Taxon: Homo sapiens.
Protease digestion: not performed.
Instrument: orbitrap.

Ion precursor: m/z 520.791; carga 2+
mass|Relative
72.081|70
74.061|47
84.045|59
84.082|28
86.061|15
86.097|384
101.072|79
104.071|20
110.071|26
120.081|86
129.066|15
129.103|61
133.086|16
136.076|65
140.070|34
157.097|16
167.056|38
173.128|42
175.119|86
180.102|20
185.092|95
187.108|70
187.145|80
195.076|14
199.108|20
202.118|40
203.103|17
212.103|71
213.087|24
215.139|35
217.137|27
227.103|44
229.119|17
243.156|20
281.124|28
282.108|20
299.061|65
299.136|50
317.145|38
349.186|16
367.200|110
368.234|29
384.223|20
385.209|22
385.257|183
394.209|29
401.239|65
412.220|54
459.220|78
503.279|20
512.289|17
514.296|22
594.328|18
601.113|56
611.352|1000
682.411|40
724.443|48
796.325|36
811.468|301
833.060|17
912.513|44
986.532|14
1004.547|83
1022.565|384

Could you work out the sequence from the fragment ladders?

From precursor m/z 520.791 and charge 2+, the neutral mass comes to 1039.567 Da.

y series from the C-terminal end, starting value H2O + H+ (19.018):
y1 175.119: +156.101 = R
y3 385.257: +210.138 = a gap, perhaps L/I + P
y4 514.296: +129.039 = E
y5 611.352: +97.056 = P
y6 724.443: +113.091 = L/I
y7 811.468: +87.025 = S
y8 912.513: +101.045 = T
Gap from the last y ion to MH+: 128.06 = Q

Partial sequence: QTSLPE[210.138 Da]R. Mass does not tell L from I, so L stands for either.

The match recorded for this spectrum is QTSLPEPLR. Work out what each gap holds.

The gap of 210.138 is PL, calculated 210.137.
Total: 1039.566 Da calculated, 1039.567 Da from the precursor.

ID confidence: firm
Peak assignments: 611.352 is y(5); 86.097 is Imm-L/I; 811.468 is y(7); 385.257 is y(3); 175.119 is y(1); 101.072 is a(1); 212.103 is b(2)-18; 84.045 is Imm-E-18; 412.220 is b(4)-18; 299.136 is b(3)-18; 724.443 is y(6); 74.061 is Imm-T; 912.513 is y(8); 227.103 is int(PE); 202.118 is a(2); 317.145 is b(3); 368.234 is y(3)-17; 213.087 is b(2)-17; 514.296 is y(4); 199.108 is int(PE-28); 594.328 is y(5)-17